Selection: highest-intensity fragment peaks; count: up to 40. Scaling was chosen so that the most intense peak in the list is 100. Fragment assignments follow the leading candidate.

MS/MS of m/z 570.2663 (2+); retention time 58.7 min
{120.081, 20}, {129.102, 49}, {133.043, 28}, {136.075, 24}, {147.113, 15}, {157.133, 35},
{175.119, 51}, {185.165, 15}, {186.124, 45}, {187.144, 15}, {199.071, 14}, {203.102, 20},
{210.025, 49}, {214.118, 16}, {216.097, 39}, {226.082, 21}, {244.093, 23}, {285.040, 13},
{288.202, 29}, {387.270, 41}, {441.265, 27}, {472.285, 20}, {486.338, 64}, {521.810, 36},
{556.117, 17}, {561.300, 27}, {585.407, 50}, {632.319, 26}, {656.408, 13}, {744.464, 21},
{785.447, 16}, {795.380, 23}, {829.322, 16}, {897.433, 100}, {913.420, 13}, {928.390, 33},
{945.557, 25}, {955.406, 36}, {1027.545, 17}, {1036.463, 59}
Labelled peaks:
175.119,y1+
472.285,y4+
632.319,y5+
795.380,y6+
955.406,y7+
157.133,a2+
133.043,imm. C(cam)
136.075,imm. Y
Interpretation: AIC[Carbamidomethyl]YC[Carbamidomethyl]PLSR
Chance of being right: 99%
Lower-ranked matches: none
Modifications: carbamidomethylation on C3 and carbamidomethylation on C5; Monoisotopic mass: 1138.5263 Da; Explained intensity: 20%; From protein: Ribonuclease (Rnaseh2a, G3HCX0); Taxon: Cricetulus griseus; Precursor neutral mass: 1138.518 Da; Residues the ladder does not order: A1-I2, P6-S8

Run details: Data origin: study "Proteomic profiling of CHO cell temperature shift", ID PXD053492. This one is from Cricetulus griseus. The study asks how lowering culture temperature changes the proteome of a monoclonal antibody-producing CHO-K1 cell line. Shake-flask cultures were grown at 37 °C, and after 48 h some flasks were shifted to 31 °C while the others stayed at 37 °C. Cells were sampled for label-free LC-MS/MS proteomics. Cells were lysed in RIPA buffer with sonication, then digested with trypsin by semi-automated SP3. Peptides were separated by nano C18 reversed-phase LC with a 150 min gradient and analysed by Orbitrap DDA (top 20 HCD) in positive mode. Recorded for this sample: strain: CHO-K1 (monoclonal antibody producing); material: cells; medium: SFM-II; treatment: temperature shift to 31 °C. Proteolytic enzyme: trypsin. Data were collected with HCD fragmentation on Orbitrap Eclipse.